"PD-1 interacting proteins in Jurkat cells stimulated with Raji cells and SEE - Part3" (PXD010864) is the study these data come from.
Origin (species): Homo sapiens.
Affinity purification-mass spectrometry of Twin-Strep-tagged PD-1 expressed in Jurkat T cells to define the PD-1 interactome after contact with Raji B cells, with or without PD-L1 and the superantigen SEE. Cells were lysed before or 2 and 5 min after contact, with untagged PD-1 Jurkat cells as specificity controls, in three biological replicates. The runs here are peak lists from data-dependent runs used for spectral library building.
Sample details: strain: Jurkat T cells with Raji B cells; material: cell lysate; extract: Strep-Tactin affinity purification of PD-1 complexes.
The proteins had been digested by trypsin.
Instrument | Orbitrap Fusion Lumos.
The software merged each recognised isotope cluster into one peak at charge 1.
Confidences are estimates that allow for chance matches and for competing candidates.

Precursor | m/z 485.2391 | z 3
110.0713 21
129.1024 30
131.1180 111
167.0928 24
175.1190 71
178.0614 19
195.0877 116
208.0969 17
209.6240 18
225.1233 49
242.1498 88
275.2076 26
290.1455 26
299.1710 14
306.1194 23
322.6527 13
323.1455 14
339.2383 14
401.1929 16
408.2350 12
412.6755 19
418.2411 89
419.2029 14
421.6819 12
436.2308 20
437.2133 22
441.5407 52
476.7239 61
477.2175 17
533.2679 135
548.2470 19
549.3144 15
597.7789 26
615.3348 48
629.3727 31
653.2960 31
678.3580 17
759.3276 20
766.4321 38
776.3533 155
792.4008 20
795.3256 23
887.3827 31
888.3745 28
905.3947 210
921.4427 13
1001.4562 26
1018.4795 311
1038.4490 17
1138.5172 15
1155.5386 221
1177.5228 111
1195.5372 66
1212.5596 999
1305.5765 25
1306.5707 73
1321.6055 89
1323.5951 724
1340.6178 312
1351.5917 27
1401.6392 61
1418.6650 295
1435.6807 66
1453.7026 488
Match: LQGHLENEDKDR
Confidence: secure
Not ruled out: none
PTMs: none | Elemental formula: C59H96N20O23 | Calculated mass: 1452.6957 Da | Mass error: -0.2 ppm | Explained intensity: 76% | Bonds covered: 11 of 11 | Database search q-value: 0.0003 | From protein: Biotin--protein ligase (HLCS, P50747) | Organism: Homo sapiens | Order taken from the database: none
Ions assigned:
- 1212.5596: y10
- 1323.5951: y11-NH3
- 1453.7026: parent
- 1340.6178: y11
- 1018.4795: y8
- 1155.5386: y9
- 905.3947: y7
- 776.3533: y6
- 533.2679: y4
- 195.0877: int. GH
- 418.2411: y3
- 242.1498: b2
- 175.1190: y1
- 1195.5372: y10-NH3
- 225.1233: b2-NH3
- 887.3827: y7-H2O
- 888.3745: y7-NH3
- 290.1455: y2
- 597.7789: y10-H2O++
- 1001.4562: y8-NH3
- 167.0928: int. GH-CO
- 437.2133: int. GHLE
- 110.0713: H immonium
- 436.2308: b4
- 759.3276: y6-NH3
- 792.4008: b7
- 209.6240: y3++
- 678.3580: b6
- 549.3144: b5
- 1138.5172: y9-NH3
- 419.2029: b4-NH3
- 299.1710: b3
- 323.1455: y5-NH3++
- 322.6527: y5-H2O++
- 921.4427: b8
- 408.2350: a4